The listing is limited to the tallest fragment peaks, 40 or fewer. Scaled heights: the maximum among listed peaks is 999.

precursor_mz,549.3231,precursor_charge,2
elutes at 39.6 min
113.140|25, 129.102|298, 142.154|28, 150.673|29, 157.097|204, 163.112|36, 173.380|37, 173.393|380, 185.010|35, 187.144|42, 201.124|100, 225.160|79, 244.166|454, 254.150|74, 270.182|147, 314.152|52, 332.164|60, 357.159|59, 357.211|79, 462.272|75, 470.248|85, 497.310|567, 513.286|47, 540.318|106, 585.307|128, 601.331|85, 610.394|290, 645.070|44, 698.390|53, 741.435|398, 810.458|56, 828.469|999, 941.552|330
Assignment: GVLSMLPGVPK - 99%
Matched intensity: 82%; Cleavages seen: 7 of 10; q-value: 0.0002; Protein match: Signal recognition particle protein (ffh, A0A0D8FVN2); Protein positions: 345-355; Observed mass: 1096.632 Da; Residues whose order the peaks leave open: G1-V2, G8-V9, P10-K11
Assigned peaks:
| m/z | ion |
|---|---|
| 129.102 | a2 |
| 157.097 | b2 |
| 201.124 | int. LS |
| 244.166 | y2 |
| 254.150 | int. PGV |
| 270.182 | b3 |
| 314.152 | int. LSM-H2O |
| 332.164 | int. LSM |
| 357.211 | b4 |
| 462.272 | y9-H2O(2+) |
| 470.248 | b5-H2O |
| 497.310 | y5 |
| 540.318 | parent-H2O(2+) |
| 601.331 | b6 |
| 610.394 | y6 |
| 698.390 | b7 |
| 741.435 | y7 |
| 810.458 | y8-H2O |
| 828.469 | y8 |
| 941.552 | y9 |

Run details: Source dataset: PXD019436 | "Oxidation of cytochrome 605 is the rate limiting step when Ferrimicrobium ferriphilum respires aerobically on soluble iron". Organism of origin: Ferrimicrobium acidiphilum DSM 19497. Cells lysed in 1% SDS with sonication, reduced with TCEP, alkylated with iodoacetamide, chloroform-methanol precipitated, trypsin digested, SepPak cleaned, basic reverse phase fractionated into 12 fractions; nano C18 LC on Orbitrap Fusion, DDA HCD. Conditions of this sample: run type: fraction series; strain: DSM 19497; material: cells; fraction: basic reverse phase fraction 03. The sample was digested using trypsin. These are HCD spectra acquired on Orbitrap Fusion.